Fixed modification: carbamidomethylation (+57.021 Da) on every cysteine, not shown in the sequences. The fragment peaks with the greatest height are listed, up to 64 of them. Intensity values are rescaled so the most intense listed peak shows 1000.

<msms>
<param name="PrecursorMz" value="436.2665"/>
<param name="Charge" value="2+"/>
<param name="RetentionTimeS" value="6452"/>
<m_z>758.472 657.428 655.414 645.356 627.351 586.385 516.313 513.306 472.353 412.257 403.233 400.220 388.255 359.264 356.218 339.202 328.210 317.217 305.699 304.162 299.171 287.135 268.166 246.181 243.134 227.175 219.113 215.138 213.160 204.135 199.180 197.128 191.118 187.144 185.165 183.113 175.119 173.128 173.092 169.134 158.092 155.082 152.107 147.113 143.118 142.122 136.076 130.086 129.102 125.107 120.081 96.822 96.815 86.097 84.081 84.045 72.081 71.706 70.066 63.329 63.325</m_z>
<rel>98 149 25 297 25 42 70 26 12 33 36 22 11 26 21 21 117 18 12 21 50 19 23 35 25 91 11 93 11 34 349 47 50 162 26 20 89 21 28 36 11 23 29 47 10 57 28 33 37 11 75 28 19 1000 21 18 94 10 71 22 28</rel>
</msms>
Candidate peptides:
- LIELVER (confidence 0.98)
PTMs: none
Elemental formula: C39H70N10O12
Calculated monoisotopic mass: 870.5175 Da
Error: +1.1 ppm
Share of listed intensity explained: 55%
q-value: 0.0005
Precursor neutral mass: 870.518 Da
Ion assignments:
86.097	immonium L/I
199.180	a2
645.356	y5
72.081	immonium V
227.175	b2
175.119	y1
516.313	y4
403.233	y3
185.165	internal LV-CO
627.351	y5-H2O
243.134	internal IE
304.162	y2
356.218	b3
287.135	y2-NH3
84.045	immonium E-H2O
213.160	internal LV
158.092	y1-NH3
Apparently also in the isolation window: LTANLLVK, 2+, precursor 436.28. Ions: y1 147.113, b2 215.138, y2 246.181, y3 359.264, b4 400.220, b5 513.306, y6 657.428, y7 758.472

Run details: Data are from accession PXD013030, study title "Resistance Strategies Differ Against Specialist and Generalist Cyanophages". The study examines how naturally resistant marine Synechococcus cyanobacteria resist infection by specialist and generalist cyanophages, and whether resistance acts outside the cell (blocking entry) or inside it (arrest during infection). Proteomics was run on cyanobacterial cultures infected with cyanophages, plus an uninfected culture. Conditions of this sample: organism: Synechococcus; treatment: uninfected. Protease for the digest: trypsin. Peptides were fragmented with HCD and the spectra were recorded on Q Exactive.